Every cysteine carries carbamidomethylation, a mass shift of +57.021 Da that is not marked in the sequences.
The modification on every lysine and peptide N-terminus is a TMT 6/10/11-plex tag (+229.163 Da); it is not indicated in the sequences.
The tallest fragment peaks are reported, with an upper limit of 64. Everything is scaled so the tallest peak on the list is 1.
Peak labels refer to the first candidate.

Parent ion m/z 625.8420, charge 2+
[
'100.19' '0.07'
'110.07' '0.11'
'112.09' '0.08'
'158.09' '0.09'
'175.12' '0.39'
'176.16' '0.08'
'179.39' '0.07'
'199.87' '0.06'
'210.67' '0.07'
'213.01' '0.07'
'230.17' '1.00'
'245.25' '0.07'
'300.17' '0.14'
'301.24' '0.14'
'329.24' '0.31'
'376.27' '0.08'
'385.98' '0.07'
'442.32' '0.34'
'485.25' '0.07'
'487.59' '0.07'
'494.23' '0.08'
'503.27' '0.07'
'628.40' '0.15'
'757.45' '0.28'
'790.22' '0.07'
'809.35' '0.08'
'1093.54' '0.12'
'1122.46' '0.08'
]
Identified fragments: 112.09 -> imm. R-NH3, 158.09 -> y1-NH3, 175.12 -> y1, 230.17 -> intact tag, 300.17 -> LW internal, 301.24 -> a1, 329.24 -> b1, 442.32 -> b2, 494.23 -> y4, 628.40 -> b3, 757.45 -> b4, 809.35 -> y6
Leading candidate: VLWEMTSR
Est. probability: 98%
Formula: C53[13C]4H92N13[15N]O15S
Mass error: +0.2 ppm
Backbone bonds with an ion: 5 of 7
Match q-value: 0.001
Protein match: TGF-beta receptor type-2 (TGFBR2, P37173)
Measured neutral mass: 1249.669 Da
Stretches of unproven order: M5-S7

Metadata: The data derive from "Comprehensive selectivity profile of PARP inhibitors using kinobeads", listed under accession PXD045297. In terms of species, the sample is from Homo sapiens. Sample details: material: lysate mix of HEK293, K-562, HepG2 cells and placenta; method: kinobeads pull-down, TMT labelled. Enzymatic digestion was performed using trypsin.